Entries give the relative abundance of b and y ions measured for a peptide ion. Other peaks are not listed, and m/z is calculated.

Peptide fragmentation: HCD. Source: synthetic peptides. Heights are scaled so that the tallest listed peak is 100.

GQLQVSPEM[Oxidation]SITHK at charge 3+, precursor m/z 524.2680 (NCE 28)
147.113/19 (y1+)
186.087/21 (b2+)
284.172/11 (y2+)
299.171/33 (b3+)
366.689/4 (y6++)
385.219/13 (y3+)
427.230/6 (b4+)
431.210/4 (y7++)
479.737/100 (y8++)
523.253/82 (y9++)
526.298/7 (b5+)
572.787/36 (y10++)
585.336/11 (y5+)
613.330/7 (b6+)
636.816/30 (y11++)
693.358/5 (y12++)
732.371/11 (y6+)
861.413/8 (y7+)
958.466/29 (y8+)
1045.498/24 (y9+)

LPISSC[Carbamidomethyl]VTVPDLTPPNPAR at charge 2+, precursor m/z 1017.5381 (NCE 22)
175.119/1 (y1+)
211.144/2 (b2+)
324.228/3 (b3+)
343.209/4 (y3+)
411.260/3 (b4+)
498.292/3 (b5+)
554.305/1 (y5+)
651.357/34 (y6+)
658.323/3 (b6+)
752.405/7 (y7+)
757.391/12 (b7+)
855.928/1 (y16++)
858.439/7 (b8+)
865.489/5 (y8+)
957.507/50 (b9+)
960.996/5 (y18++)
980.516/1 (y9+)
1077.569/100 (y10+)
1169.587/3 (b11+)
1176.637/10 (y11+)
1277.685/17 (y12+)
1282.671/3 (b12+)
1376.753/5 (y13+)
1383.719/13 (b13+)
1536.784/4 (y14+)
1623.816/3 (y15+)
1710.848/4 (y16+)

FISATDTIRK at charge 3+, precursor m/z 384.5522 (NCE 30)
147.113/14 (y1+)
259.176/12 (y4++)
261.160/12 (b2+)
303.214/9 (y2+)
316.690/6 (y5++)
367.214/62 (y6++)
402.732/23 (y7++)
416.298/13 (y3+)
446.248/46 (y8++)
502.790/5 (y9++)
517.346/57 (y4+)
632.373/70 (y5+)
733.420/100 (y6+)
804.457/21 (y7+)
891.489/22 (y8+)

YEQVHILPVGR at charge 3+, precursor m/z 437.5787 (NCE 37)
175.119/17 (y1+)
214.634/7 (y4++)
232.140/11 (y2+)
271.176/5 (y5++)
293.113/7 (b2+)
329.153/5 (b5++)
331.209/11 (y3+)
396.248/17 (y7++)
421.172/13 (b3+)
428.262/100 (y4+)
445.782/1 (y8++)
520.240/5 (b4+)
541.346/68 (y5+)
574.333/2 (y10++)
654.430/49 (y6+)
657.299/9 (b5+)
770.383/1 (b6+)
791.489/26 (y7+)
890.557/5 (y8+)

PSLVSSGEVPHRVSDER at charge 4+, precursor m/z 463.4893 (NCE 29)
175.119/3 (y1+)
185.092/4 (b2+)
298.176/8 (b3+)
300.155/1 (y7+++)
304.162/32 (y2+)
332.505/22 (y8+++)
365.528/2 (y9+++)
381.199/1 (y6++)
397.245/9 (b4+)
408.542/1 (y10+++)
416.223/1 (b12+++)
427.550/1 (y11+++)
449.246/1 (b13+++)
449.728/7 (y7++)
456.560/2 (y12+++)
484.277/3 (b5+)
485.571/2 (y13+++)
498.254/100 (y8++)
506.221/1 (y4+)
516.599/1 (b15+++)
518.594/1 (y14+++)
545.780/1 (b11++)
547.789/12 (y9++)
556.288/1 (y15+++)
571.309/1 (b6+)
585.299/1 (y16+++)
605.289/1 (y5+)
612.310/5 (y10++)
628.330/3 (b7+)
640.821/11 (y11++)
684.337/8 (y12++)
727.853/13 (y13++)
757.373/11 (b8+)
777.387/5 (y14++)
856.441/1 (b9+)

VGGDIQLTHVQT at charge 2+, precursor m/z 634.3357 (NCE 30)
120.066/14 (y1+)
157.097/44 (b2+)
214.119/19 (b3+)
248.124/18 (y2+)
329.146/100 (b4+)
347.193/10 (y3+)
442.230/23 (b5+)
461.243/9 (b9++)
470.267/5 (y8++)
484.251/44 (y4+)
510.777/6 (b10++)
570.288/14 (b6+)
574.807/14 (b11++)
584.801/3 (y11++)
585.299/53 (y5+)
683.372/7 (b7+)
698.383/54 (y6+)
784.420/3 (b8+)
826.442/64 (y7+)
921.479/31 (b9+)
939.526/28 (y8+)
1020.547/20 (b10+)
1054.553/8 (y9+)
1111.574/22 (y10+)
1148.606/4 (b11+)
1168.596/57 (y11+)

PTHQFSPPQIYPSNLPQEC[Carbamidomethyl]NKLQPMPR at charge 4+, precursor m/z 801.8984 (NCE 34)
175.119/16 (y1+)
199.108/5 (b2+)
272.172/18 (y2+)
336.167/8 (b3+)
349.666/5 (b6++)
398.193/36 (b7++)
403.212/4 (y3+)
446.719/23 (b8++)
464.225/14 (b4+)
500.265/84 (y4+)
510.749/72 (b9++)
567.291/22 (b10++)
611.294/25 (b5+)
628.324/34 (y5+)
636.813/5 (y10++)
636.985/10 (y16+++)
648.822/5 (b11++)
691.340/6 (y17+++)
698.326/67 (b6+)
740.865/9 (b13++)
741.408/19 (y6+)
749.369/100 (y12++)
795.378/13 (b7+)
805.911/15 (y13++)
854.428/5 (b15++)
862.932/9 (y14++)
869.503/6 (y7+)
906.448/17 (y15++)
954.975/87 (y16++)
983.545/9 (y8+)
1020.490/48 (b9+)
1036.506/19 (y17++)
1036.511/19 (y26+++)
1133.574/16 (b10+)
1143.576/16 (y9+)
1272.619/10 (y10+)
1296.637/5 (b11+)
1297.646/7 (y22++)
1400.677/7 (y11+)
1497.730/72 (y12+)

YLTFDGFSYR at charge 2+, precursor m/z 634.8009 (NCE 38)
175.119/18 (y1+)
277.155/24 (b2+)
338.182/5 (y2+)
378.202/4 (b3+)
425.214/9 (y3+)
572.283/5 (y4+)
629.304/100 (y5+)
744.331/44 (y6+)
891.400/32 (y7+)
992.447/64 (y8+)
1105.531/7 (y9+)

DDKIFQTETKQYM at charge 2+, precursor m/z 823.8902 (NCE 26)
150.058/19 (y1+)
231.061/2 (b2+)
313.122/60 (y2+)
359.156/47 (b3+)
441.180/22 (y3+)
472.240/100 (b4+)
569.275/25 (y4+)
603.804/4 (b10++)
619.309/37 (b5+)
667.833/85 (b11++)
670.323/32 (y5+)
708.863/33 (y11++)
747.367/31 (b6+)
749.365/99 (b12++)
766.377/35 (y12++)
799.365/19 (y6+)
848.415/14 (b7+)
900.413/43 (y7+)
977.457/18 (b8+)
1028.472/23 (y8+)
1078.505/14 (b9+)
1175.540/66 (y9+)
1206.600/34 (b10+)
1288.624/14 (y10+)
1334.659/18 (b11+)

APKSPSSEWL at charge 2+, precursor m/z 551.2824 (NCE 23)
132.102/14 (y1+)
169.097/4 (b2+)
297.192/6 (b3+)
318.181/36 (y2+)
384.224/6 (b4+)
392.695/8 (b8++)
447.224/1 (y3+)
481.277/1 (b5+)
485.735/65 (b9++)
515.764/24 (y9++)
568.309/3 (b6+)
655.341/5 (b7+)
718.341/6 (y6+)
784.384/100 (b8+)
805.373/8 (y7+)
933.468/8 (y8+)
970.463/23 (b9+)
1030.520/2 (y9+)

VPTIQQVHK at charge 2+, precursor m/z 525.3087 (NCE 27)
147.113/5 (y1+)
197.128/7 (b2+)
284.172/4 (y2+)
298.176/3 (b3+)
376.724/1 (y6++)
383.240/1 (y3+)
411.260/1 (b4+)
427.248/6 (y7++)
452.256/2 (b8++)
475.775/100 (y8++)
511.299/3 (y4+)
539.319/1 (b5+)
639.357/8 (y5+)
667.377/2 (b6+)
752.441/7 (y6+)
766.446/3 (b7+)
853.489/19 (y7+)
903.505/3 (b8+)
950.542/6 (y8+)

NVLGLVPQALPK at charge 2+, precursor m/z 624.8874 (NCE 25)
147.113/2 (y1+)
214.119/65 (b2+)
244.166/17 (y2+)
327.203/36 (b3+)
357.250/4 (y3+)
376.737/1 (y7++)
384.224/21 (b4+)
428.287/3 (y4+)
497.308/13 (b5+)
518.332/5 (y10++)
556.345/1 (y5+)
567.866/1 (y11++)
596.377/15 (b6+)
653.398/77 (y6+)
752.466/30 (y7+)
865.551/16 (y8+)
892.525/2 (b9+)
922.572/100 (y9+)
1005.609/5 (b10+)
1035.656/31 (y10+)

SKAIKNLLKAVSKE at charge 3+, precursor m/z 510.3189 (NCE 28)
148.060/30 (y1+)
216.134/54 (b2+)
264.679/1 (b5++)
276.155/6 (y2+)
287.171/9 (b3+)
321.700/1 (b6++)
331.198/12 (y6++)
363.187/10 (y3+)
378.242/3 (b7++)
387.740/3 (y7++)
400.255/9 (b4+)
434.784/5 (b8++)
444.282/1 (y8++)
462.256/8 (y4+)
498.832/15 (b9++)
501.303/4 (y9++)
528.350/3 (b5+)
533.293/24 (y5+)
565.351/19 (y10++)
583.885/17 (b11++)
621.893/19 (y11++)
627.401/9 (b12++)
642.393/1 (b6+)
657.411/100 (y12++)
661.388/15 (y6+)
691.448/20 (b13++)
721.459/1 (y13++)
755.477/3 (b7+)
774.472/3 (y7+)
868.561/7 (b8+)
887.556/1 (y8+)
996.656/1 (b9+)
1001.599/3 (y9+)
1067.693/1 (b10+)
1129.694/1 (y10+)
1166.762/1 (b11+)
1253.794/1 (b12+)

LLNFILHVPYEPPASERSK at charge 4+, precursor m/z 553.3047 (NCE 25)
147.113/1 (y1+)
195.627/1 (y3++)
227.175/31 (b2+)
303.664/1 (y5++)
341.218/5 (b3+)
387.709/4 (y7++)
390.246/1 (y3+)
420.879/9 (y11+++)
426.261/6 (b7++)
436.235/100 (y8++)
453.902/1 (y12+++)
475.795/1 (b8++)
488.287/3 (b4+)
499.588/3 (y13+++)
500.757/3 (y9++)
519.289/1 (y4+)
537.283/5 (y14+++)
574.977/6 (y15+++)
582.288/2 (y10++)
601.371/1 (b5+)
606.321/7 (y5+)
624.000/14 (y16+++)
630.815/36 (y11++)
662.014/84 (y17+++)
670.374/3 (b11++)
677.358/5 (y6+)
680.349/7 (y12++)
699.709/24 (y18+++)
714.455/1 (b6+)
718.900/1 (b12++)
748.878/5 (y13++)
774.410/20 (y7+)
805.420/6 (y14++)
851.514/4 (b7+)
861.962/6 (y15++)
871.463/20 (y8+)
935.497/1 (y16++)
950.582/3 (b8+)
992.518/1 (y17++)
1000.506/2 (y9+)
1163.569/1 (y10+)
1260.622/2 (y11+)